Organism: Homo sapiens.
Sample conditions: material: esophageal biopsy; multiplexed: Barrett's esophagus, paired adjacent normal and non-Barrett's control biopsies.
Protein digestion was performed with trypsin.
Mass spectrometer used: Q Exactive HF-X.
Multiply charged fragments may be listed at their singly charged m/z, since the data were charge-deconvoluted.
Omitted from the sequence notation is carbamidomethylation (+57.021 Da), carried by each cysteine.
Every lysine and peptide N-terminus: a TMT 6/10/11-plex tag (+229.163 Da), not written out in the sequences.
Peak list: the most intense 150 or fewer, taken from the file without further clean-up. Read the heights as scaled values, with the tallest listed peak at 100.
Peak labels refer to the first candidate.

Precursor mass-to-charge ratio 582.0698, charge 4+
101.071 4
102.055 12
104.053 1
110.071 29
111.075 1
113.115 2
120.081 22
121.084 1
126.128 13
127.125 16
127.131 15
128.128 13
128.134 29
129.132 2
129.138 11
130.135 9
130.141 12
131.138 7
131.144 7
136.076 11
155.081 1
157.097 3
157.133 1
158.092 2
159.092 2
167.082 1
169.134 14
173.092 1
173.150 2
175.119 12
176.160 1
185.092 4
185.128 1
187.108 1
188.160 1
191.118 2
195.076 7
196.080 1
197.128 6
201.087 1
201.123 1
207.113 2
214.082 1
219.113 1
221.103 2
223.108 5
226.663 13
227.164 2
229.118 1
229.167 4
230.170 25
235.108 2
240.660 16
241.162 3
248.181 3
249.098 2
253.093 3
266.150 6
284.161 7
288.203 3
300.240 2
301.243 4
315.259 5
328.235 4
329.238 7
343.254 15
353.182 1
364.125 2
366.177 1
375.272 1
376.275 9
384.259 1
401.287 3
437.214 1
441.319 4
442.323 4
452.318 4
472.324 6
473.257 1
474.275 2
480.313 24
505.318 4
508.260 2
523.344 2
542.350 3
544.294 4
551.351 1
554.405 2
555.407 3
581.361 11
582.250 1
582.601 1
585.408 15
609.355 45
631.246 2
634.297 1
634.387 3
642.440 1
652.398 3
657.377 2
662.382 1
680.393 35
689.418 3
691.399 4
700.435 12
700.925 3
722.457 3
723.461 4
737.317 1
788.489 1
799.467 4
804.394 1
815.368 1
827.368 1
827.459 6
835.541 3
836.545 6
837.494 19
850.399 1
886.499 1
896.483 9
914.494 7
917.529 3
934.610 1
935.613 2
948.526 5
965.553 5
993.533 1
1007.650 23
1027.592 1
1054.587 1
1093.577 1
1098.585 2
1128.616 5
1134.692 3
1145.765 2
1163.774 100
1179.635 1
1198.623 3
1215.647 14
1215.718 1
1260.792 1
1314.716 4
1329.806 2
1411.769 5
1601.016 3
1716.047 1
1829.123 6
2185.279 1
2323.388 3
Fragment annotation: 175.119 [y1], 288.203 [y2], 401.287 [y3], 472.324 [y4], 585.408 [y5], 700.435 [y6], 837.494 [y7], 965.553 [y8], 1128.616 [y9], 1215.647 [y10], 1314.716 [y11], 1411.769 [y12], 343.254 [b1], 480.313 [b2], 240.660 [b2^2+], 609.355 [b3], 680.393 [b4], 827.459 [b5], 914.494 [b6], 158.092 [y1-NH3], 384.259 [y3-NH3], 948.526 [y8-NH3], 474.275 [y8-H2O^2+], 1198.623 [y10-NH3], 662.382 [b4-H2O], 896.483 [b6-H2O], 993.533 [b7-H2O], 1179.635 [b9-H2O], 315.259 [a1], 452.318 [a2], 652.398 [a4], 799.467 [a5], 886.499 [a6], 157.097 [SP-CO internal], 157.133 [LA-CO internal], 167.082 [SP-H2O internal], 169.134 [PV-CO internal], 173.092 [EA-CO internal], 185.092 [SP internal], 185.128 [LA internal], 187.108 [VS internal], 191.118 [AF-CO internal], 197.128 [PV internal], 201.087 [EA internal], 201.123 [DL-CO internal], 207.113 [FS-CO internal], 219.113 [AF internal], 229.118 [DL internal], 235.108 [FS internal], 253.093 [HD internal], 266.150 [SPV-H2O internal], 284.161 [SPV internal], 366.177 [HDL internal], 437.214 [HDLA internal], 101.071 [imm Q], 102.055 [imm E], 110.071 [imm H], 120.081 [imm F], 136.076 [imm Y], 230.170 [cleaved tag], 126.128 [reporter ion], 127.125 [reporter ion], 127.131 [reporter ion], 128.128 [reporter ion], 128.134 [reporter ion], 129.132 [reporter ion], 129.138 [reporter ion], 130.135 [reporter ion], 130.141 [reporter ion], 131.138 [reporter ion], 131.144 [reporter ion], 111.075 [imm H iso1], 121.084 [imm F iso1], 241.162 [b2^2+ iso1]
Proposed sequence: LHEAFSPVSYQHDLALLR, 99%
Mods: only the fixed ones
Precursor error: +0.9 ppm
Intensity explained: 65%
Bond coverage: 17 of 17
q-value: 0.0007
Protein match: Coagulation factor XII (F12, P00748)
Position in protein: 449-466
Protein's organism: Homo sapiens
Stretches of unproven order: none